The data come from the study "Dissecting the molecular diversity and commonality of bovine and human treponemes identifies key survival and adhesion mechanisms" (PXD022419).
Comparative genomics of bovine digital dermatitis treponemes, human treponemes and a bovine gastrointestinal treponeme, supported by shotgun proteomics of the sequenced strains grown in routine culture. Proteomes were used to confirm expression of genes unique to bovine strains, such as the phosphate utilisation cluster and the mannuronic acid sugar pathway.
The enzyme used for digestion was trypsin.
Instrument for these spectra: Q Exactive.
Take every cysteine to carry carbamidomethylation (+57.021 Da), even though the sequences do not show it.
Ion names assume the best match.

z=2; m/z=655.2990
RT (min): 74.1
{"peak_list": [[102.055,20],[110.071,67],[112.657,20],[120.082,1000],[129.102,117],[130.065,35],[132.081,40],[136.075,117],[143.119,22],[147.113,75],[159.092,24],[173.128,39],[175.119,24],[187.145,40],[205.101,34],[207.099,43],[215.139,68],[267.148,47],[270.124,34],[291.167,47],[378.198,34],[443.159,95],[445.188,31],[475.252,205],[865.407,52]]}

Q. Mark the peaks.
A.
* 147.11 = y1
* 291.17 = y3
* 378.20 = y4
* 475.25 = y5
* 865.41 = y8
* 445.19 = b3
* 129.10 = y1-H2O
* 270.12 = a2
* 102.06 = E immonium
* 120.08 = F immonium
* 159.09 = W immonium

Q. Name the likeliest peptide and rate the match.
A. [Gln->pyro-Glu]-QWFFENPSGSK [very high, 99%]

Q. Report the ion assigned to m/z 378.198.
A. What appears at m/z 378.198 is y4, namely the last 4 residues (SGSK), charge 1+.

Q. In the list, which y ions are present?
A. y1, y3, y4, y5 and y8.